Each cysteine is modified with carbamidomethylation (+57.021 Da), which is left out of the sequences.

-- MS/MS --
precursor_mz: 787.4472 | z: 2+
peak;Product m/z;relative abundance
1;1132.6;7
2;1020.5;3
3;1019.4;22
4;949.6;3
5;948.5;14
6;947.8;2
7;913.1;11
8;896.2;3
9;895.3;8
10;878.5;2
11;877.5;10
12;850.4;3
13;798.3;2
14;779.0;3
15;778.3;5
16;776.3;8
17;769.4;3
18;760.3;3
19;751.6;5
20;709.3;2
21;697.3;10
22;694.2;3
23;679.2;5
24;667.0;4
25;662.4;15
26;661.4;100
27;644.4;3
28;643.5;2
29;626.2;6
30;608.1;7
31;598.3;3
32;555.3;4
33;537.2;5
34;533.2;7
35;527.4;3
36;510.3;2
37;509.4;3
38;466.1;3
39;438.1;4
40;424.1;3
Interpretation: AVASLLAATDPFNRK - confident
PTMs: none; Molecular formula: C70H116N20O21; Precursor mass error: +11.1 ppm; Stretches of unproven order: A1-L5, P11-K15
Fragment assignments: 661.4 -> y5 | 776.3 -> y6 | 877.5 -> y7 | 948.5 -> y8 | 1019.4 -> y9 | 1132.6 -> y10 | 555.3 -> b6 | 626.2 -> b7 | 697.3 -> b8 | 798.3 -> b9 | 424.1 -> b5-H2O | 537.2 -> b6-H2O | 679.2 -> b8-H2O | 895.3 -> b10-H2O | 527.4 -> a6 | 598.3 -> a7 | 662.4 -> y5 13C | 878.5 -> y7 13C | 896.2 -> b10-H2O 13C | 949.6 -> y8 13C | 1020.5 -> y9 13C

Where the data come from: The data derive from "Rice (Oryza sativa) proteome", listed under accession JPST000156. The sample was taken from Oryza sativa. Experimental condition: material: undifferentiated cultured cells; extract: tryptic digest; fraction: IEF fraction 5. Proteolysis was carried out with trypsin. Instrument used: LTQ Orbitrap. MS2 resolution: low (0.5 m/z tolerance).